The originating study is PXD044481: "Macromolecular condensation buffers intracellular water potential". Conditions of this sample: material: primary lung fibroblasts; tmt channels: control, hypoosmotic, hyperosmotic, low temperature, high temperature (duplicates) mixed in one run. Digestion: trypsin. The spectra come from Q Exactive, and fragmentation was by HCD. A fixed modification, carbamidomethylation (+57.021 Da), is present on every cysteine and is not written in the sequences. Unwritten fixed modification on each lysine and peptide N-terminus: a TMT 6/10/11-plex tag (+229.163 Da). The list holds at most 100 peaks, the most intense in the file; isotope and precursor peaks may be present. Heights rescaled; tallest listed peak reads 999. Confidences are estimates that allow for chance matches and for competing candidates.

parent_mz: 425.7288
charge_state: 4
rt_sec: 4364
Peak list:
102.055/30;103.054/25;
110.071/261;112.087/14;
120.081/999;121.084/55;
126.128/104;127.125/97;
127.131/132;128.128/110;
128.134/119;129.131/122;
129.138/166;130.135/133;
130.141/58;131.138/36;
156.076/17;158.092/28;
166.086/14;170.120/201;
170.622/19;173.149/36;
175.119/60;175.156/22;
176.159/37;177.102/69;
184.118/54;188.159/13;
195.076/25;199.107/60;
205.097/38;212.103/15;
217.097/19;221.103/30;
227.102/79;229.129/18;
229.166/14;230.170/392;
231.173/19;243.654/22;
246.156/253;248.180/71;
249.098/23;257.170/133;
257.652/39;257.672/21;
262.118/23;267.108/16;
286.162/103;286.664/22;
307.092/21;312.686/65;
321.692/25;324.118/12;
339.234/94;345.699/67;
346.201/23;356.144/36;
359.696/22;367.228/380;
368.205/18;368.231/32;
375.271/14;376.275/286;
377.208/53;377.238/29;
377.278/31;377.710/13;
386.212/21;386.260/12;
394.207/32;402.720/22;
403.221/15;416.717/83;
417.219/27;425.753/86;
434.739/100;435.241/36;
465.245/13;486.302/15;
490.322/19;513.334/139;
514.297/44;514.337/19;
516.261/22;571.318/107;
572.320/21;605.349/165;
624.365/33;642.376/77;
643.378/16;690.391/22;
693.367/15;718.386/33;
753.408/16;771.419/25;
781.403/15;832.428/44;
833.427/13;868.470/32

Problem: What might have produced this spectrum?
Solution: HFGFNPEEHK (almost certain, 99%)

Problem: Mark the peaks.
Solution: imm(E) = 102.055; imm(H) = 110.071; imm(F) = 120.081; imm(F) isotope = 121.084; reporter ion = 126.128; reporter ion = 127.125; reporter ion = 127.131; reporter ion = 128.128; reporter ion = 128.134; reporter ion = 129.131; reporter ion = 129.138; reporter ion = 130.135; reporter ion = 130.141; reporter ion = 131.138; int(FG-CO) = 177.102; b1(2+) = 184.118; int(PE-CO) = 199.107; int(FG) = 205.097; int(NP) = 212.103; int(PE) = 227.102; intact tag = 230.170; intact tag isotope = 231.173; int(EH-H2O) = 249.098; y2(2+) = 257.170; b2(2+) = 257.652; y2(2+) isotope = 257.672; int(FN) = 262.118; int(EH) = 267.108; b3(2+) = 286.162; b3(2+) isotope = 286.664; y3-H2O(2+) = 312.686; y3(2+) = 321.692; a1 = 339.234; int(PEE) = 356.144; b4(2+) = 359.696; b1 = 367.228; b1 isotope = 368.231; y1 = 376.275; y4-H2O(2+) = 377.208; y1 isotope = 377.278; y4-H2O(2+) isotope = 377.710; y4(2+) = 386.212; b5(2+) = 416.717; b5(2+) isotope = 417.219; y5(2+) = 434.739; y5(2+) isotope = 435.241; b6(2+) = 465.245; a2 = 486.302; y2 = 513.334; b2 = 514.297; y2 isotope = 514.337; b3 = 571.318; b3 isotope = 572.320; y3-H2O = 624.365; y3 = 642.376; y3 isotope = 643.378; a4 = 690.391; b4 = 718.386; y4-H2O = 753.408; y4 = 771.419; b5 = 832.428; b5 isotope = 833.427; y5 = 868.470